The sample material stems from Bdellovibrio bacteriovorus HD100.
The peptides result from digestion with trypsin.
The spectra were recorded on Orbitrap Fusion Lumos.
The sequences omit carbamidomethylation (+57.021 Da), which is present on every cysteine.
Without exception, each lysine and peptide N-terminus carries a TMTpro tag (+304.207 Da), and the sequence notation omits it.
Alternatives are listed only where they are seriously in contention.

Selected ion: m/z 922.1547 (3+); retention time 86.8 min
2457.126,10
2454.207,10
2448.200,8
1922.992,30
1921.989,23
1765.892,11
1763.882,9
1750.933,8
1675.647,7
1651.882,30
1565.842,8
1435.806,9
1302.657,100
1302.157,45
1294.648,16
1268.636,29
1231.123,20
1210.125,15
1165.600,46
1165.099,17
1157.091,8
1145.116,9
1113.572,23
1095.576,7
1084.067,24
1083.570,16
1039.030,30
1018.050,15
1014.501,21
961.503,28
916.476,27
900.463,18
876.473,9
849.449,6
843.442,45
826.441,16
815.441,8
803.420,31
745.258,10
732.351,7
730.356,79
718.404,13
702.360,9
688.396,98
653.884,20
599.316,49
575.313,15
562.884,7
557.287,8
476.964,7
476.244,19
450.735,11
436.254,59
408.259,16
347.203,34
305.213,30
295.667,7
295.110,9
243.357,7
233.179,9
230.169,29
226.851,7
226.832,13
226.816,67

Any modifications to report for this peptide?
No, none to report.

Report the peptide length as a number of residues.
Its length is 19 residues.

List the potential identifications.
MYMIGNVSEEAKDLVETAR
Confidence in the match: near certain

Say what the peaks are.
347.203 y3
476.244 y4
575.313 y5
688.396 y6
803.420 y7
653.884 y9^2
1435.806 y10
718.404 y10^2
1651.882 y12
826.441 y12^2
1750.933 y13
1921.989 y15
961.503 y15^2
1018.050 y16^2
1083.570 y17^2
1165.099 y18^2
436.254 b1
599.316 b2
730.356 b3
843.442 b4
900.463 b5
1014.501 b6
1113.572 b7
1039.030 b13^2
1095.576 b14^2
1145.116 b15^2
408.259 a1
702.360 a3
815.441 a4
916.476 precursor-NH3^3
295.110 internal YM
305.213 tag ion
1084.067 y17^2 iso1
1165.600 y18^2 iso1
1922.992 y15 iso1

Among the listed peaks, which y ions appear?
y3, y4, y5, y6, y7, y9, y10, y12, y13, y15, y16, y17 and y18.

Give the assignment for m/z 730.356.
m/z 730.356 is assigned as b3, that is, the first 3 residues (MYM), charge 1+.

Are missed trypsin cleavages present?
Number missed: 1, directly after K12.